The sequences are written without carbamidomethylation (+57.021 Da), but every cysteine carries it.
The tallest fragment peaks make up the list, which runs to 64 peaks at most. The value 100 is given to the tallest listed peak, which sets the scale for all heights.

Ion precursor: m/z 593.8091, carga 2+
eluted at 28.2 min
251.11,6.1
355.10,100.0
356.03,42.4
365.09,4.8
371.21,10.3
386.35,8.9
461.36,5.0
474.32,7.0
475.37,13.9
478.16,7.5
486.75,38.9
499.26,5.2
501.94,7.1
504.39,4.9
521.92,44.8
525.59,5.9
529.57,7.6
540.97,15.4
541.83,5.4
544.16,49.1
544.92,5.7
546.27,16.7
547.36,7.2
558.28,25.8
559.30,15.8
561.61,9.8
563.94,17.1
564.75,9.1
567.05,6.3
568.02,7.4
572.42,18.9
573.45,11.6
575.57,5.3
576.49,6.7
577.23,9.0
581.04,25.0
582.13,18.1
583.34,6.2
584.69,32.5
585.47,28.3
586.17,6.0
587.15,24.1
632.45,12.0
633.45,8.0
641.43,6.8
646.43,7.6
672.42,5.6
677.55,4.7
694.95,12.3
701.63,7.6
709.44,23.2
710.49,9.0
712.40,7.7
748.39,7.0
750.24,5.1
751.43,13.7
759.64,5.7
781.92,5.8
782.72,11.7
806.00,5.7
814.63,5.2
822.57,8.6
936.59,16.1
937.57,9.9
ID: SYNLYATLNK
Probability correct: 99%
Next best: -
Chemical formula: C54H83N13O17; Theoretical neutral mass: 1185.6030 Da; Precursor mass error: +0.6 ppm; Backbone bonds with an ion: 5 of 9; Precursor neutral mass: 1185.604 Da
What each peak is:
* 355.10 = y6^2
* 584.69 = prec-18^2
* 709.44 = y6
* 546.27 = y5
* 936.59 = y8
* 475.37 = y4
* 937.57 = y8+i
* 710.49 = y6+i
* 822.57 = y7
* 712.40 = b6
* 478.16 = b4
* 547.36 = y5+i
* 641.43 = b5
* 251.11 = b2
* 461.36 = b4-17
* 365.09 = b3

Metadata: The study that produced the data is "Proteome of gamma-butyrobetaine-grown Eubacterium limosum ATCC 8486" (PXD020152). This one is from Eubacterium limosum. Conditions of this sample: strain: ATCC 8486; genome: CP019962.1; material: cells; treatment: gamma-butyrobetaine as growth substrate; dose: 50 mM; medium: defined anaerobic low salt medium. Protein cleavage by trypsin. Acquisition was done on Orbitrap Fusion. Expect fragment mass errors of up to 0.5 m/z.